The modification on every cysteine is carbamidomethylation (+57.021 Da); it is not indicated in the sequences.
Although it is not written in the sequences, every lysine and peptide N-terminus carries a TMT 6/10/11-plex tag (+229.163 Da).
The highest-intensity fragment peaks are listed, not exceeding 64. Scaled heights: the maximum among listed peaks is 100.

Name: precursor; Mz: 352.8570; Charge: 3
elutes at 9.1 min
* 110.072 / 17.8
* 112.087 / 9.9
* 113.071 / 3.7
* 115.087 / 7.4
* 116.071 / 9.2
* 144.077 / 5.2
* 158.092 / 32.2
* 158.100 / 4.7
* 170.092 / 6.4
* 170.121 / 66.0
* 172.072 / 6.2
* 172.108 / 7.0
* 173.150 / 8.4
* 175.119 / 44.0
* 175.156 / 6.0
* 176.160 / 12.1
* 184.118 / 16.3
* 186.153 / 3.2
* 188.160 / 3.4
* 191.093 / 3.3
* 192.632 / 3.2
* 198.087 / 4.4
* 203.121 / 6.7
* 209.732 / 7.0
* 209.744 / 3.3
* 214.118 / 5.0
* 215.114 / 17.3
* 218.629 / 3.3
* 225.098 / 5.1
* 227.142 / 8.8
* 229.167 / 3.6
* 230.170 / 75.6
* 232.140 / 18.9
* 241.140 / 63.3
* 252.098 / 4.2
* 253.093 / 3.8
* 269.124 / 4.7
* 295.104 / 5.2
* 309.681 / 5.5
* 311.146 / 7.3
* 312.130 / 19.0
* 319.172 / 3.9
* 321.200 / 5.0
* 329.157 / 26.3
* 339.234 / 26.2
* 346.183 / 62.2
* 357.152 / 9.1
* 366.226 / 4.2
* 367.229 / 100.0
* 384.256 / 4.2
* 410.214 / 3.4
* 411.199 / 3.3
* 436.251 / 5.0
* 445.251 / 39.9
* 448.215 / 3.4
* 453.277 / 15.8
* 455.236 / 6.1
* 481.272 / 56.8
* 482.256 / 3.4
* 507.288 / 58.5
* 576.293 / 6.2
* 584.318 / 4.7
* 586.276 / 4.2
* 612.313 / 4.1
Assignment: HNMVNGR (prob. 99%)
Chemical formula: C40[13C]4H74N15[15N]O12S | Explained intensity: 65% | Cleavages seen: 6 of 6 | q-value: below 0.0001 | Protein match: Sulfhydryl oxidase 2 (QSOX2, Q6ZRP7) | Residues: 508-514 | Measured neutral mass: 1055.549 Da
Annotated peaks: 367.229 b1 | 230.170 whole tag | 241.140 b2++ | 346.183 y3 | 481.272 b2 | 175.119 y1 | 445.251 y4 | 158.092 y1-NH3 | 329.157 y3-NH3 | 339.234 a1 | 232.140 y2 | 110.072 imm. H | 215.114 y2-NH3 | 184.118 b1++ | 453.277 a2 | 112.087 imm. R-NH3 | 172.072 internal-NG | 576.293 y5 | 144.077 internal-NG-CO | 214.118 internal-VN | 584.318 a3 | 612.313 b3

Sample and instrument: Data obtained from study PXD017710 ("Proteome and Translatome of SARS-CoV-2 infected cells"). Taxon: Homo sapiens. Human cells were infected with SARS-CoV-2 and their proteome and translatome were profiled at 2, 6, 10 and 24 hours after infection. Samples were multiplexed with TMT labelling, with a bridge channel of control sample, and the pooled multiplex was fractionated by high-pH reversed-phase chromatography. The sample: run type: fraction series; material: cells; fraction: 4. Digestion protease: trypsin. Fragmentation by HCD; spectra measured on Q Exactive HF.